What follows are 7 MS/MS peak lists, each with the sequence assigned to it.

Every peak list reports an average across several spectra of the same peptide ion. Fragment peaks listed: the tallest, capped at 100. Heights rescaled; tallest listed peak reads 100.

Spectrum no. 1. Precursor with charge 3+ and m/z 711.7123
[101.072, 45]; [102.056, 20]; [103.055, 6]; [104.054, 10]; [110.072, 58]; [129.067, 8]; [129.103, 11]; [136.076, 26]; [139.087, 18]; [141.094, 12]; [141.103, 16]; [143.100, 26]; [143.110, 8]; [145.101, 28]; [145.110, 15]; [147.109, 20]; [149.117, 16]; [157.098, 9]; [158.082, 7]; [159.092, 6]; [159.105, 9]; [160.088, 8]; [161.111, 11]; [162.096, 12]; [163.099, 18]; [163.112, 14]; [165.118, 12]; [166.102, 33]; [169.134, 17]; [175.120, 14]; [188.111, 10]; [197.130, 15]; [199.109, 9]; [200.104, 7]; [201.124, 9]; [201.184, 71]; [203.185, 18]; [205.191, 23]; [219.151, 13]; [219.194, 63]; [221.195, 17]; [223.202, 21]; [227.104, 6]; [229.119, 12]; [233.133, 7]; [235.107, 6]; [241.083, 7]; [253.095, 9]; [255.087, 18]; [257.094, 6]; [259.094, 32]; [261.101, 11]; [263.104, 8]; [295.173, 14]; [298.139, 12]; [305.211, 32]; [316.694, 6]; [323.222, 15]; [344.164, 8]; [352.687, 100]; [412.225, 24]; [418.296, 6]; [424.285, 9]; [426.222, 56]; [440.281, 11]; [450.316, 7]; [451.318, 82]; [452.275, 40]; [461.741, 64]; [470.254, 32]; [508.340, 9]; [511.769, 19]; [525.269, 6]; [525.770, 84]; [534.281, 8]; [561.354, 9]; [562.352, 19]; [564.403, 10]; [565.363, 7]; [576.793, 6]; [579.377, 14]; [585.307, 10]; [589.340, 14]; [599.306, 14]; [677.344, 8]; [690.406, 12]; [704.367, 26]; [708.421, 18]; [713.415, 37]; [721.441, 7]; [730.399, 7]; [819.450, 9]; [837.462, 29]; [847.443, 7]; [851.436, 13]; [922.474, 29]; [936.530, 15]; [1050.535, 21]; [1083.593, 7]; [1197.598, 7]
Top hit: [iTRAQ8plex]-FHDFAQFVEEQK[iTRAQ8plex]
Estimated probability: 99%
Close rivals: none found
Modifications: an iTRAQ 8-plex tag on the N-terminus and an iTRAQ 8-plex tag on K12
Chemical formula: C85[13C]14H145N23[15N]2O27
Identified fragments:
451.318 → y1
579.377 → y2
708.421 → y3
837.462 → y4
936.530 → y5
1083.593 → y6
589.340 → b2
295.173 → b2^2+
704.367 → b3
352.687 → b3^2+
851.436 → b4
426.222 → b4^2+
922.474 → b5
461.741 → b5^2+
1050.535 → b6
525.770 → b6^2+
1197.598 → b7
599.306 → b7^2+
562.352 → y2-17
690.406 → y3-18
819.450 → y4-18
424.285 → a1
101.072 → immonium Q
102.056 → immonium E
110.072 → immonium H
305.211 → whole tag

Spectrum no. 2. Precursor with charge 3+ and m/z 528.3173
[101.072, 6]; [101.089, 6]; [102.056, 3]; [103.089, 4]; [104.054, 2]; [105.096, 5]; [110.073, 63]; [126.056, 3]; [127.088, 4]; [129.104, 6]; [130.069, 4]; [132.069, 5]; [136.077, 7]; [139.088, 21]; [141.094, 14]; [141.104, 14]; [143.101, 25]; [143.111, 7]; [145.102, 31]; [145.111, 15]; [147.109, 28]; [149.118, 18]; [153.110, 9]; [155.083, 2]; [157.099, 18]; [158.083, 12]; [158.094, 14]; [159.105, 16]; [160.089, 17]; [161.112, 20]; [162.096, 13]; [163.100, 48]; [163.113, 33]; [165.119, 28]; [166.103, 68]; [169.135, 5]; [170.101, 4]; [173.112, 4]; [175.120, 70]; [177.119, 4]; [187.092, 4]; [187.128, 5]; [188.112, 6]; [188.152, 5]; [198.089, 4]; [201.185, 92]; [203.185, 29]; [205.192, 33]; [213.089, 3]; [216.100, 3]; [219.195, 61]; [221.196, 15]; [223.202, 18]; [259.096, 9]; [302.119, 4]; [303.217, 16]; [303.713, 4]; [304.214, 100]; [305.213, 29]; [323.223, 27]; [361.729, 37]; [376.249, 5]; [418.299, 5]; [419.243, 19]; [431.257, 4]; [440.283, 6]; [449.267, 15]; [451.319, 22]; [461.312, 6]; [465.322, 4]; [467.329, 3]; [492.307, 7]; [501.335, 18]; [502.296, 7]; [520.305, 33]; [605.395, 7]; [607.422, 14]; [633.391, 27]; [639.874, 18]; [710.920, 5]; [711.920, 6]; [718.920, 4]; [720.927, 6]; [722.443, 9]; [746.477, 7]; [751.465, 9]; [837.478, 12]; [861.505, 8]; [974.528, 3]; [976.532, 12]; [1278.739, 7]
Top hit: [iTRAQ8plex]-GSALIN[Deamidated]DK[iTRAQ8plex]R
Estimated probability: 99%
Close rivals: none found
Modifications: an iTRAQ 8-plex tag on the N-terminus, deamidation on N6 and an iTRAQ 8-plex tag on K8
Chemical formula: C54[13C]14H119N19[15N]2O21
Identified fragments:
175.120 → y1
607.422 → y2
304.214 → y2^2+
722.443 → y3
361.729 → y3^2+
837.478 → y4
419.243 → y4^2+
449.267 → b2
520.305 → b3
633.391 → b4
746.477 → b5
861.505 → b6
976.532 → b7
158.094 → y1-17
431.257 → b2-18
502.296 → b3-18
492.307 → a3
605.395 → a4
305.213 → whole tag

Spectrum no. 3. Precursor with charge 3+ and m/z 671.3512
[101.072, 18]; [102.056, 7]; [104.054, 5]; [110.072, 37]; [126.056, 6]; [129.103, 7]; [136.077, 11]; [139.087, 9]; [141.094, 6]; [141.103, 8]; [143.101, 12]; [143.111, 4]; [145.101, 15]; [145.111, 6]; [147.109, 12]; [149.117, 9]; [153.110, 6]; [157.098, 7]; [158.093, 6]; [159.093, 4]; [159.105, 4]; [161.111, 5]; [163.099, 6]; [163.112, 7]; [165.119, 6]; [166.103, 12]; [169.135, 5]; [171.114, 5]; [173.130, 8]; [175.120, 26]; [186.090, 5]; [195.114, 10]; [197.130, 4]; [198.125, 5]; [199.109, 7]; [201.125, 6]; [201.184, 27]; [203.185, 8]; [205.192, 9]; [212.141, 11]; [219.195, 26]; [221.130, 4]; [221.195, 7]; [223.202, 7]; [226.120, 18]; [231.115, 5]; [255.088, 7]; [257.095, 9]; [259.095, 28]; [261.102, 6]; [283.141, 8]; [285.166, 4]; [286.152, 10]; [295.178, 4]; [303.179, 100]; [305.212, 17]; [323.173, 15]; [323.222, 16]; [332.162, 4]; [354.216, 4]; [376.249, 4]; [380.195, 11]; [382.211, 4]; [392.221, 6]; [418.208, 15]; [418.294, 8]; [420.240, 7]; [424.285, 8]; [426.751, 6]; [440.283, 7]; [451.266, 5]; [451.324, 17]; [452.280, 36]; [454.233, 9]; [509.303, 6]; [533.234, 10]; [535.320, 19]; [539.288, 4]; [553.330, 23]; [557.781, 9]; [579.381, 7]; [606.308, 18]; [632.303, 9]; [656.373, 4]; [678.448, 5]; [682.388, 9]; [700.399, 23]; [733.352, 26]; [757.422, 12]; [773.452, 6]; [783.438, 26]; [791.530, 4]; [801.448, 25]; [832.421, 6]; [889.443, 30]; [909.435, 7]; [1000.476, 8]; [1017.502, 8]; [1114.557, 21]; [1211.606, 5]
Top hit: [iTRAQ8plex]-FTFTPPQGVTVDDQR
Estimated probability: 99%
Close rivals: none found
Modifications: an iTRAQ 8-plex tag on the N-terminus
Chemical formula: C83[13C]7H138N23[15N]O28
Identified fragments:
175.120 → y1
303.179 → y2
418.208 → y3
533.234 → y4
632.303 → y5
733.352 → y6
832.421 → y7
889.443 → y8
1017.502 → y9
1114.557 → y10
557.781 → y10^2+
1211.606 → y11
606.308 → y11^2+
452.280 → b1
553.330 → b2
700.399 → b3
801.448 → b4
158.093 → y1-17
285.166 → y2-18
286.152 → y2-17
1000.476 → y9-17
535.320 → b2-18
682.388 → b3-18
783.438 → b4-18
424.285 → a1
773.452 → a4
129.103 → int(GV-28)
157.098 → int(GV)
171.114 → int(TP-28)
173.130 → int(VT-28)
186.090 → int(QG)
195.114 → int(PP)
198.125 → int(PQ-28)
199.109 → int(TP)
201.125 → int(VT)
226.120 → int(PQ)
283.141 → int(PQG)
323.173 → int(PPQ)
380.195 → int(PPQG)
382.211 → int(PQGV)
101.072 → immonium Q
305.212 → whole tag

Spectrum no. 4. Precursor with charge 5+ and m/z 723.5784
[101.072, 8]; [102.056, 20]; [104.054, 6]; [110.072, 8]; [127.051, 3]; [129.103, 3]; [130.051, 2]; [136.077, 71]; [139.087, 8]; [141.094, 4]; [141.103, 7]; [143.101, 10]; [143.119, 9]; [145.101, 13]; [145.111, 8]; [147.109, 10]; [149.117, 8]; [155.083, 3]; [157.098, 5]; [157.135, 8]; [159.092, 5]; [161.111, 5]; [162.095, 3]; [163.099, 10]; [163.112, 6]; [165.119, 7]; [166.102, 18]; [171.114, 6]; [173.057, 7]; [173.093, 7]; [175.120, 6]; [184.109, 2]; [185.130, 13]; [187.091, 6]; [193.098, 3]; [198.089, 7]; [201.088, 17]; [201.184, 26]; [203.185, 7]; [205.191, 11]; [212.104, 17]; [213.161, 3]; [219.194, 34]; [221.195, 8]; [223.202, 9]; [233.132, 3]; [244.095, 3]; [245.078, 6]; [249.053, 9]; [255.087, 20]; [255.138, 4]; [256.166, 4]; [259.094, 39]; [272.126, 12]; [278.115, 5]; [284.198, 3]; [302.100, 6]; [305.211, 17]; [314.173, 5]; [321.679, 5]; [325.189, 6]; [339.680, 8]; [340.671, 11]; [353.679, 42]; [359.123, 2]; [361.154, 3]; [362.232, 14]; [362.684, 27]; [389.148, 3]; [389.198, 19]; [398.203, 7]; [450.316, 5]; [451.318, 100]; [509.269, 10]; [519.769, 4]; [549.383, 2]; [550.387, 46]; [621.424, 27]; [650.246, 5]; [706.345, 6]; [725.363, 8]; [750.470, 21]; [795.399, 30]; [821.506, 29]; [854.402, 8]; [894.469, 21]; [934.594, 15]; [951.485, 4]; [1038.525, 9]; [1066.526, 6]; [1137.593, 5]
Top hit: [iTRAQ8plex]-GM[Oxidation]NTAVGDEGGYAPNLGSNAEALAVIAEAVK[iTRAQ8plex]
Estimated probability: 90%
Close rivals: none found
Modifications: an iTRAQ 8-plex tag on the N-terminus, oxidation on M2 and an iTRAQ 8-plex tag on K31
Chemical formula: C141[13C]14H253N41[15N]2O53S
Identified fragments:
451.318 → y1
550.387 → y2
621.424 → y3
750.470 → y4
821.506 → y5
934.594 → y6
362.232 → b1
509.269 → b2
795.399 → b5
894.469 → b6
951.485 → b7
1066.526 → b8
706.345 → b4-18
1038.525 → a8
244.095 → int(EGG)
256.166 → int(ALA)
272.126 → int(VGD)
278.115 → int(GGY)
284.198 → int(LAV)
302.100 → int(GDE)
314.173 → int(EAL)
325.189 → int(PNL)
359.123 → int(GDEG)
102.056 → immonium E
104.054 → immonium M
136.077 → immonium Y
305.211 → whole tag

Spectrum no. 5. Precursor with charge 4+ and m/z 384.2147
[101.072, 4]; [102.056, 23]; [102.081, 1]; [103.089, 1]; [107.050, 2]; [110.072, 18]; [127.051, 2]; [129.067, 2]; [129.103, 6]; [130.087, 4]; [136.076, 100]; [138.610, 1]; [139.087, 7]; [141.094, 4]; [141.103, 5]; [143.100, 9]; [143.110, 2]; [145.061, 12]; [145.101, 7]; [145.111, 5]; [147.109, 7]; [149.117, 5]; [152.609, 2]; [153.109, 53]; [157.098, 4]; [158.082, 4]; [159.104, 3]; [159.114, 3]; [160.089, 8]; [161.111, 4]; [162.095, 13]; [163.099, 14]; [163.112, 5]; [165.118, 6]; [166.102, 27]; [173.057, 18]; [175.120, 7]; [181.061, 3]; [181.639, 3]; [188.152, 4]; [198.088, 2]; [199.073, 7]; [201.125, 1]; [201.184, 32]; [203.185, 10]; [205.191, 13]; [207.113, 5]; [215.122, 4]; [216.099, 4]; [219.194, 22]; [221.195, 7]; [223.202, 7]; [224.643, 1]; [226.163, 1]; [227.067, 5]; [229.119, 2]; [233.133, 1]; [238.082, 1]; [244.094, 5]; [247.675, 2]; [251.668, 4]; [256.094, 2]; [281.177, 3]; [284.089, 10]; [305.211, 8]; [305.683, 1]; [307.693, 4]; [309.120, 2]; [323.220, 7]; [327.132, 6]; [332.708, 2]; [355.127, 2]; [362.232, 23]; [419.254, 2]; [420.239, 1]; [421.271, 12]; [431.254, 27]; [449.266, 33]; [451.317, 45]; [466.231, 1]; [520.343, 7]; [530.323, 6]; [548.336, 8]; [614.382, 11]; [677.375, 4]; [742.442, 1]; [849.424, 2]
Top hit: [iTRAQ8plex]-GSVEN[Deamidated]GAYK[iTRAQ8plex]
Estimated probability: 99%
Close rivals: none found
Modifications: an iTRAQ 8-plex tag on the N-terminus, deamidation on N5 and an iTRAQ 8-plex tag on K9
Chemical formula: C53[13C]14H108N16[15N]2O22
Identified fragments:
451.317 → y1
226.163 → y1^2+
614.382 → y2
307.693 → y2^2+
742.442 → y4
362.232 → b1
449.266 → b2
548.336 → b3
677.375 → b4
849.424 → b6
431.254 → b2-18
530.323 → b3-18
421.271 → a2
520.343 → a3
244.094 → int(N[Deamidated]GA)
102.056 → immonium E
136.076 → immonium Y
305.211 → whole tag

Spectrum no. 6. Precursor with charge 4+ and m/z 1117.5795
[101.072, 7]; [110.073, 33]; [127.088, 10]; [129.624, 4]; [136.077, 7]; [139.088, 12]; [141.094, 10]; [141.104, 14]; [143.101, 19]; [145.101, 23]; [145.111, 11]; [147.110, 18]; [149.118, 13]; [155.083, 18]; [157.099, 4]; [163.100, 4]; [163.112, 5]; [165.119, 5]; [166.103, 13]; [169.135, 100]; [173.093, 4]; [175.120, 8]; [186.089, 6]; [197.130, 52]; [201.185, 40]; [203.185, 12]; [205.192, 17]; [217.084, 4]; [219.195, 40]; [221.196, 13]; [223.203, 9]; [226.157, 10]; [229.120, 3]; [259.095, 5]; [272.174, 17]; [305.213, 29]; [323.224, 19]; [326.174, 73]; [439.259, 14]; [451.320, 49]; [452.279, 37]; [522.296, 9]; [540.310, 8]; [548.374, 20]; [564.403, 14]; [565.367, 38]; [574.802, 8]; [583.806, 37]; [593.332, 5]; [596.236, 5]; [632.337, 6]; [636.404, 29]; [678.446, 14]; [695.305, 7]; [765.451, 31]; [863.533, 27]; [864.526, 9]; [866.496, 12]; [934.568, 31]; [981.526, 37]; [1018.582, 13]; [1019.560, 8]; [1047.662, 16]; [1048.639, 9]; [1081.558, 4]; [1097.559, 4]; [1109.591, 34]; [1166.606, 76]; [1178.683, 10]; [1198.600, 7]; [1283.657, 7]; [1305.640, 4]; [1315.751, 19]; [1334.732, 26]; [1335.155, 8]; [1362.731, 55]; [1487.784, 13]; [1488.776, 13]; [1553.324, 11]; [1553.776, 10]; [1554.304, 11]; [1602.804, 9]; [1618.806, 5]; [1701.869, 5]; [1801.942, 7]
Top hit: [iTRAQ8plex]-FLAETDQGPVPVEITAVEDDHVVVDGN[Deamidated]HMLAGQNLK[iTRAQ8plex]
Estimated probability: 99%
Close rivals: none found
Modifications: an iTRAQ 8-plex tag on the N-terminus, deamidation on N27 and an iTRAQ 8-plex tag on K36
Chemical formula: C182[13C]14H312N50[15N]2O64S
Identified fragments:
451.320 → y1
564.403 → y2
678.446 → y3
863.533 → y5
934.568 → y6
1047.662 → y7
1178.683 → y8
1315.751 → y9
439.259 → y9^3+
1487.784 → y11
1602.804 → y12
1701.869 → y13
1198.600 → y19^2+
1283.657 → y21^2+
1553.324 → y26^2+
452.279 → b1
565.367 → b2
636.404 → b3
765.451 → b4
866.496 → b5
981.526 → b6
1109.591 → b7
1166.606 → b8
1362.731 → b10
1334.732 → a10
127.088 → int(GP-28)
145.101 → int(TA-28)
155.083 → int(GP)
169.135 → int(PV-28)
173.093 → int(TA)
186.089 → int(QG)
197.130 → int(PV)
217.084 → int(TD)
229.120 → int(VE)
326.174 → int(PVE)
522.296 → int(PVPVE)
540.310 → int(PVEIT)
101.072 → immonium Q
110.073 → immonium H
305.213 → whole tag
864.526 → y5 iso1
1488.776 → y11 iso1

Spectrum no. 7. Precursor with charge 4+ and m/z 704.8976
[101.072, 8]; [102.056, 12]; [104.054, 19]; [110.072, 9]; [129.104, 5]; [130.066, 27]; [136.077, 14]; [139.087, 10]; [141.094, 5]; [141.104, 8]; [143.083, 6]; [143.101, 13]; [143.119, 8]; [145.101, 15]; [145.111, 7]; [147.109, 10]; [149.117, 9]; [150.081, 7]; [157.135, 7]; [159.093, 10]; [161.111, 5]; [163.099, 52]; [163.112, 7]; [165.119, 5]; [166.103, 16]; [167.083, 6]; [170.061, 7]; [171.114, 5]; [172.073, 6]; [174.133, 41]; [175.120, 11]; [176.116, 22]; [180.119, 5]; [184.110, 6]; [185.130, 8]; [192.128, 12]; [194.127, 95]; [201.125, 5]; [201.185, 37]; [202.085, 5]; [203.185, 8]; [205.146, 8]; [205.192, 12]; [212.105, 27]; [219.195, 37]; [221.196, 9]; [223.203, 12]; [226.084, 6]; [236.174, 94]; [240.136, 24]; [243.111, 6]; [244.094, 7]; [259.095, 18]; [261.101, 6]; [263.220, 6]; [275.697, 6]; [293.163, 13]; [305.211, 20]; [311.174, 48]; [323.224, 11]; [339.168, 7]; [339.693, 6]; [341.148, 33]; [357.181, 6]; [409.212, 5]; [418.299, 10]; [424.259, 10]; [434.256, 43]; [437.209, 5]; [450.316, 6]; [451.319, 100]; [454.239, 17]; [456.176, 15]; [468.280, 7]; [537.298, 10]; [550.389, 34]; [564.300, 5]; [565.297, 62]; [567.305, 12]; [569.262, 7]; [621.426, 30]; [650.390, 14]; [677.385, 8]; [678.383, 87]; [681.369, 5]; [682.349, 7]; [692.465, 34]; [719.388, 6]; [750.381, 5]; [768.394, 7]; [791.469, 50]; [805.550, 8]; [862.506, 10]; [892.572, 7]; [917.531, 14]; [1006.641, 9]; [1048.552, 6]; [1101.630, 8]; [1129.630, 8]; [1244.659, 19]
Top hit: [iTRAQ8plex]-E[Glu->pyro-Glu]MLIADGIDPNELLNSLAAVK[iTRAQ8plex]
Estimated probability: 90%
Close rivals: none found
Modifications: an iTRAQ 8-plex tag on the N-terminus, cyclisation to pyroglutamate on E1 and an iTRAQ 8-plex tag on K21
Chemical formula: C111[13C]14H210N30[15N]2O38S
Identified fragments:
451.319 → y1
550.389 → y2
275.697 → y2^2+
621.426 → y3
692.465 → y4
805.550 → y5
892.572 → y6
1129.630 → b8
1244.659 → b9
1101.630 → a8
102.056 → immonium E
104.054 → immonium M
305.211 → whole tag

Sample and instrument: Material from Escherichia coli was analysed. The technique used to fragment the peptides was HCD.